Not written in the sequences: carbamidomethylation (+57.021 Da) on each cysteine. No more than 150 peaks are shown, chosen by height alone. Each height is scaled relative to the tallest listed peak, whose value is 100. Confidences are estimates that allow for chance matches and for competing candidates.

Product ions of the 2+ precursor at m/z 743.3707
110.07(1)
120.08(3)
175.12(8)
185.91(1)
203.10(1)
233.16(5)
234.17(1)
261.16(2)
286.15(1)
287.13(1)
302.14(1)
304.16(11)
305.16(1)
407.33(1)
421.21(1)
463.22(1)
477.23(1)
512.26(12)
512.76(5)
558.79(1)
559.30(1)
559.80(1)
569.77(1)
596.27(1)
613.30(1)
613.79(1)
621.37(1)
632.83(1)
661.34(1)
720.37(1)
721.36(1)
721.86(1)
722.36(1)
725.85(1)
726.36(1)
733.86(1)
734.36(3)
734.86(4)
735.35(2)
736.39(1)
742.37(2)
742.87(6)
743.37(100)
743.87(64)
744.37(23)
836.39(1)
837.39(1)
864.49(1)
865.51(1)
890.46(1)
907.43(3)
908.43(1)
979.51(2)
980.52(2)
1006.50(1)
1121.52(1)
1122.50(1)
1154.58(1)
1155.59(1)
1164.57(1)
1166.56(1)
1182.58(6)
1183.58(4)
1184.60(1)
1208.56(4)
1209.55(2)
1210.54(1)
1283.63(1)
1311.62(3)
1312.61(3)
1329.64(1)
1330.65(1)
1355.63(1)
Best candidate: LFSDVATRYEER (high)
Mods: none | Calculated monoisotopic mass: 1484.7260 Da | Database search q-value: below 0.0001 | Protein's organism: Bacillus atrophaeus
Peak identities:
743.37,parent 2+
743.87,parent 2+ 13C
744.37,parent 2+ 13C2
512.26,y8 2+
304.16,y2
175.12,y1
1182.58,b10
512.76,y8 2+ 13C
233.16,a2
1183.58,b10 13C
1208.56,y10-NH3
734.86,parent-NH3 2+
120.08,imm(F)
734.36,b7
907.43,y7-NH3
1311.62,b11
261.16,b2
1154.58,a10
596.27,y4
836.39,y6-NH3
613.30,y10 2+
463.22,b4
305.16,y2 13C
1121.52,y9-NH3
908.43,y7-NH3 13C
1283.63,a11
613.79,y10 2+ 13C
1006.50,y8-NH3
837.39,y6-NH3 13C
890.46,b8
234.17,a2 13C
1355.63,y11-NH3
1155.59,a10 13C
287.13,y2-NH3
1164.57,b10-H2O
286.15,y2-H2O
569.77,y9 2+
302.14,internal SDV

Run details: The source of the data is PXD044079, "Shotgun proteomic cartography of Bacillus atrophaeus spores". Organism(s): Bacillus atrophaeus ATCC 9372. Sample details: strain: ATCC 9372; material: spores; extract: SDS-PAGE single band, trypsin digest. Peptides were produced with trypsin as the protease. Spectrometer: Q Exactive HF.